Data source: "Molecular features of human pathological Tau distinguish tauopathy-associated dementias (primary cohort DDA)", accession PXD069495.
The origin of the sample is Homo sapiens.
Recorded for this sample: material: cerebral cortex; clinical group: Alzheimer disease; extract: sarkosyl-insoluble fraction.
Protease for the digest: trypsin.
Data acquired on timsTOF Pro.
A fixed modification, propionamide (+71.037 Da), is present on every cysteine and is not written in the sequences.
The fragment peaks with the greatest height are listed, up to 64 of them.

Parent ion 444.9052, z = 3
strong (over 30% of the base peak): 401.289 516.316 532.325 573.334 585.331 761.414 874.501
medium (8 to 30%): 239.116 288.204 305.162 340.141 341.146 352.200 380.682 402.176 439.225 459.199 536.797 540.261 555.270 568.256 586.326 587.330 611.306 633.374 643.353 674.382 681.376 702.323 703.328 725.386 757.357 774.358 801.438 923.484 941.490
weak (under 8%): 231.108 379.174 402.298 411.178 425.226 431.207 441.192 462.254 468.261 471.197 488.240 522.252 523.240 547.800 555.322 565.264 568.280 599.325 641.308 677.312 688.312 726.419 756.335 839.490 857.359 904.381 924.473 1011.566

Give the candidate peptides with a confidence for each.
GYTHLSTGDLLR
Probability: 0.99

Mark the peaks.
288.204: y(2)
352.200: THL internal
380.682: b(7)^2
401.289: y(3)
402.176: YTH internal
431.207: a(4)
439.225: prec-NH3^3
441.192: b(4)-H2O
459.199: b(4)
516.316: y(4)
547.800: y(10)-H2O^2
555.322: y(5)-H2O
573.334: y(5)
641.308: b(6)-H2O
674.382: y(6)
761.414: y(7)
874.501: y(8)
1011.566: y(9)

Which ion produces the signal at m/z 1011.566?
What appears at m/z 1011.566 is y(9), namely the last 9 residues (HLSTGDLLR), charge 1+.

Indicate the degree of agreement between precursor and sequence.
The computed m/z is 444.9017; the error is therefore +7.8 ppm.